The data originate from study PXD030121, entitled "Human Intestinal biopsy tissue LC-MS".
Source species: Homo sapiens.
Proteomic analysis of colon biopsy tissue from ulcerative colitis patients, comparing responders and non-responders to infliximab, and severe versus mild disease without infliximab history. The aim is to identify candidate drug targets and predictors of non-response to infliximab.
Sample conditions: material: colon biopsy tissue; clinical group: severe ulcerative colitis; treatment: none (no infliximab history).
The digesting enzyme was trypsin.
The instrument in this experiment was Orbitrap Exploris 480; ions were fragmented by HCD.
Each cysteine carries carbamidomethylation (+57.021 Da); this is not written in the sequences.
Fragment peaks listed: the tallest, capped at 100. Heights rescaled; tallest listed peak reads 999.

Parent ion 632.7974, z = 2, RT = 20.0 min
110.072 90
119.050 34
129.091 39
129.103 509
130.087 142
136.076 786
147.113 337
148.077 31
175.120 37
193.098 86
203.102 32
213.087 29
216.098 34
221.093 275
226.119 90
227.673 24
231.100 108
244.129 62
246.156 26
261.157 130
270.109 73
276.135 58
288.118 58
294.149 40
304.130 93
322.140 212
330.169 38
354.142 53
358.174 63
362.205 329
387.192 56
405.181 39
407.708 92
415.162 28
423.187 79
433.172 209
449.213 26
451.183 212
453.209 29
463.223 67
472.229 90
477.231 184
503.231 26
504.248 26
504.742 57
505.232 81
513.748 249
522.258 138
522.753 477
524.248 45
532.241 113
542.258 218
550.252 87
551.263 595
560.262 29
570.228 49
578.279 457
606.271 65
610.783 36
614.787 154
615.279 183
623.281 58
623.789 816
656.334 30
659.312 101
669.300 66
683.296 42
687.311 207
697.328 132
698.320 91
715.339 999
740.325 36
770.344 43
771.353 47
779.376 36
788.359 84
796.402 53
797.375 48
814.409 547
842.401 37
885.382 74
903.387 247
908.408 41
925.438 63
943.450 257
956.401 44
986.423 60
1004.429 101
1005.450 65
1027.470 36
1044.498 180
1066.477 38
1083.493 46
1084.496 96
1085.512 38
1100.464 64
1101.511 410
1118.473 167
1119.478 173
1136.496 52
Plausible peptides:
#1 YGTEVHTDTNK	99%
Modifications: none
Chemical formula: C53H81N15O21
Precursor error: +5.6 ppm
Taxon: Homo sapiens
Measured neutral mass: 1263.580 Da
Cleavage: one end was not made by the enzyme
Order not fixed by the main ion series: none
Peaks accounted for: 147.113 = y1; 261.157 = y2; 362.205 = y3; 477.231 = y4; 578.279 = y5; 715.339 = y6; 358.174 = y6 2+; 814.409 = y7; 407.708 = y7 2+; 943.450 = y8; 472.229 = y8 2+; 1044.498 = y9; 522.753 = y9 2+; 1101.511 = y10; 551.263 = y10 2+; 221.093 = b2; 322.140 = b3; 451.183 = b4; 550.252 = b5; 687.311 = b6; 788.359 = b7; 903.387 = b8; 1004.429 = b9; 1118.473 = b10; 129.103 = y1-H2O; 130.087 = y1-NH3; 244.129 = y2-NH3; 697.328 = y6-H2O; 796.402 = y7-H2O; 797.375 = y7-NH3; 925.438 = y8-H2O; 463.223 = y8-H2O 2+; 1027.470 = y9-NH3; 513.748 = y9-H2O 2+; 1084.496 = y10-NH3; 542.258 = y10-H2O 2+; 304.130 = b3-H2O; 433.172 = b4-H2O; 532.241 = b5-H2O; 669.300 = b6-H2O; 770.344 = b7-H2O; 885.382 = b8-H2O; 986.423 = b9-H2O; 1100.464 = b10-H2O; 193.098 = a2; 294.149 = a3; 423.187 = a4; 522.258 = a5; 659.312 = a6; 623.789 = precursor-H2O 2+; 203.102 = internal TE-CO; 213.087 = internal TE-H2O; 216.098 = internal TN; 231.100 = internal TE; 270.109 = internal GTE-H2O; 288.118 = internal GTE; 330.169 = internal TEV; 354.142 = internal HTD; 453.209 = internal VHTD; 110.072 = immonium H; 136.076 = immonium Y; 1119.478 = b10 isotope